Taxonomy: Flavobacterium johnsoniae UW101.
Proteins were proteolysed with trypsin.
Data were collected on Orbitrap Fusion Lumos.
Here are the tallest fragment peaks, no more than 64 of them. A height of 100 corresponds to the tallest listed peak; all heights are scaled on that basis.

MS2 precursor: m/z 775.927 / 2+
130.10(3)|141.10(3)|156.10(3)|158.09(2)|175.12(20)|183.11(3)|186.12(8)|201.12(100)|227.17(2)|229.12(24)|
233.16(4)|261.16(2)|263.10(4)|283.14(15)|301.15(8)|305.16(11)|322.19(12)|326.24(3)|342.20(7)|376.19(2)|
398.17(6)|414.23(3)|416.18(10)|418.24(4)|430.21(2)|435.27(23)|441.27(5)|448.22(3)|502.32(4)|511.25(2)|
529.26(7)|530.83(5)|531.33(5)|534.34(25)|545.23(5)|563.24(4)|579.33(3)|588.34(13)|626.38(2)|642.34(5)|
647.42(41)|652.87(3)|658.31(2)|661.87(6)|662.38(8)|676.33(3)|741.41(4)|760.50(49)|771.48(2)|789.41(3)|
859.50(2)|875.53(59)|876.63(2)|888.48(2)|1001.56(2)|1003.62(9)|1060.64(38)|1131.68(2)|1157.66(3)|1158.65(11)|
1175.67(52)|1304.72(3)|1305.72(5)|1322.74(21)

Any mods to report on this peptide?
Modified: yes (deamidation on N4).

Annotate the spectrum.
y1 (175.12), y2 (322.19), y3 (435.27), y4 (534.34), y5 (647.42), y6 (760.50), y7 (875.53), y8 (1003.62), y8^2 (502.32), y9 (1060.64), y9^2 (530.83), y10 (1175.67), y10^2 (588.34), y11 (1322.74), y11^2 (661.87), b2 (229.12), b3 (376.19), b6 (676.33), y1-NH3 (158.09), y2-NH3 (305.16), y3-NH3 (418.24), y10-H2O (1157.66), y10-NH3 (1158.65), y10-H2O^2 (579.33), y11-NH3 (1305.72), y11-H2O^2 (652.87), b6-H2O (658.31), a2 (201.12), int(GK) (186.12), int(IL) (227.17), int(IF-CO) (233.16), int(IF) (261.16), int(FN[+0.9840]) (263.10), int(N[+0.9840]GK) (301.15), int(ILV) (326.24), int(DIL) (342.20), int(GKDI) (414.23), int(N[+0.9840]GKD) (416.18), int(DILV) (441.27), int(FN[+0.9840]GK) (448.22), y9^2 iso1 (531.33), y11^2 iso1 (662.38)

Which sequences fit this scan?
DIFN[+0.9840]GKDILVIFR (confident, 99%)

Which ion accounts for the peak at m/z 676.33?
That peak, m/z 676.33, is b6: the first 6 residues (DIFNGK), charge 1+.

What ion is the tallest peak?
mz=201.12; ion=a2; description=the first 2 residues (DI), charge 1+, minus CO

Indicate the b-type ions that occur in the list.
b2, b3 and b6.

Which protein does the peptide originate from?
DUF1579 domain-containing protein (Fjoh_3183, A5FF21), residues 134 to 146.